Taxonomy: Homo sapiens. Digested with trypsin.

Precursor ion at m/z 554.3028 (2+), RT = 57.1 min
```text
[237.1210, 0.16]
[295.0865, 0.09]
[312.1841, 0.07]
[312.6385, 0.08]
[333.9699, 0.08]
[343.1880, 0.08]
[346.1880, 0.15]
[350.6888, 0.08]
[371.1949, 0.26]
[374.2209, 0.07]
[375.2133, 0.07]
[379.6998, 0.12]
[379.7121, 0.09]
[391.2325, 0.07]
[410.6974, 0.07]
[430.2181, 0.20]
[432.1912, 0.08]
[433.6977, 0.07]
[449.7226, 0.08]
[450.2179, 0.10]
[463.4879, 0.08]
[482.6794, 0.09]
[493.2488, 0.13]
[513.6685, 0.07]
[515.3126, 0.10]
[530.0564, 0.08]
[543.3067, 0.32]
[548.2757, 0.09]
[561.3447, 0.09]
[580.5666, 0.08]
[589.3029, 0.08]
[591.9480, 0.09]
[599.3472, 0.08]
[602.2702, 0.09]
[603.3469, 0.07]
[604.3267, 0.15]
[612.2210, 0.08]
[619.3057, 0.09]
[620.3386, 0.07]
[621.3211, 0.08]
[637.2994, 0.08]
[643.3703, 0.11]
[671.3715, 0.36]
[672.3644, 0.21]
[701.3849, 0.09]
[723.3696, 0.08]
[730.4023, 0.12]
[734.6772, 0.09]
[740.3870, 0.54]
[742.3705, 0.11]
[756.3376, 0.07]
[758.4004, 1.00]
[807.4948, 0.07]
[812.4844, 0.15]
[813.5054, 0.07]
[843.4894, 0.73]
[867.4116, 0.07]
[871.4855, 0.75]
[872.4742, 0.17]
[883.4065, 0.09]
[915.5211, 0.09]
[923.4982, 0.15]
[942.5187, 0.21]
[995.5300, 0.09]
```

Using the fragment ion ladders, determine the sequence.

Neutral mass 1106.591 Da (precursor m/z 554.3028, 2+).

Beginning at a proton (1.007), read the b ions from the N-terminus:
b? 430.2181: +429.2108 = an unresolved gap
b? 543.3067: +113.0886 = L/I
b? 671.3715: +128.0648 = Q
b? 758.4004: +87.0289 = S
b? 871.4855: +113.0851 = L/I
b? 942.5187: +71.0332 = A
Gap between the last b ion and the whole peptide (MH+, less water): 147.07 = F

From these steps alone: <gap 429.2108>LQSLAF. L stands for leucine or isoleucine, which have the same mass.

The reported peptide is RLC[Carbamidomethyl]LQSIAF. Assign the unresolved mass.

The gap of 429.2108 is RLC[Carbamidomethyl], calculated 429.216.
Whole peptide: calculated 1106.591 Da, measured 1106.591.

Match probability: 0.99
Fragment assignments: 237.1210 (y2); 371.1949 (b6-17^2+); 379.6998 (b6^2+); 430.2181 (b3); 515.3126 (a4); 543.3067 (b4); 548.2757 (y5-17); 643.3703 (a5); 671.3715 (b5); 730.4023 (a6); 740.3870 (b6-18); 758.4004 (b6); 843.4894 (a7); 871.4855 (b7); 942.5187 (b8)